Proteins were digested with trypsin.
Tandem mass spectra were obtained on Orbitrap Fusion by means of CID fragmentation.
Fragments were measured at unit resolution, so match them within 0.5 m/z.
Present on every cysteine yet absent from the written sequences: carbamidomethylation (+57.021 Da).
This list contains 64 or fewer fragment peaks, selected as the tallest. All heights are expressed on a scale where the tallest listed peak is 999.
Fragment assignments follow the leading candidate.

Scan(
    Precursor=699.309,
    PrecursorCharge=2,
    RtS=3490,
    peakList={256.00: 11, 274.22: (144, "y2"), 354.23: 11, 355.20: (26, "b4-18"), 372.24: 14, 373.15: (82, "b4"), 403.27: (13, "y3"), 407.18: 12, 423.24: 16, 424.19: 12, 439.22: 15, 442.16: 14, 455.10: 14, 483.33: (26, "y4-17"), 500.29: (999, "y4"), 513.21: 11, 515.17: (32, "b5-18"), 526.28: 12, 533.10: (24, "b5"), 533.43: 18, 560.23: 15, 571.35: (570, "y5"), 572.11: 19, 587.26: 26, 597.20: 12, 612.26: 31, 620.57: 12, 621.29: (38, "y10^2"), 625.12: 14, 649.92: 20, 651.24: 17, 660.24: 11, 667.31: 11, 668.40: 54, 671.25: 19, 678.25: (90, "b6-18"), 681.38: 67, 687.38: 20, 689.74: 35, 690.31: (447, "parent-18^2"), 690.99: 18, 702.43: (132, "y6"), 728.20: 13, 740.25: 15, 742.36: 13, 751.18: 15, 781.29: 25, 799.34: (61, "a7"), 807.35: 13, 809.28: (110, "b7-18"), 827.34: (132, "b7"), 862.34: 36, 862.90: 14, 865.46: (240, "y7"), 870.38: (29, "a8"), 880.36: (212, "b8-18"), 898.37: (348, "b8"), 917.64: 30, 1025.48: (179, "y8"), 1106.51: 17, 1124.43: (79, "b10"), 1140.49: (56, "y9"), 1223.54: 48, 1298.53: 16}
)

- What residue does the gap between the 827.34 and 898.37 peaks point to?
  Difference 71.03, in line with alanine (A) (residue mass 71.04).

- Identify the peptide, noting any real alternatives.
  VGTDCYMAPEVR
Confidence: confident

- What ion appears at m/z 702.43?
  m/z 702.43: y6, the last 6 residues (MAPEVR), charge 1+.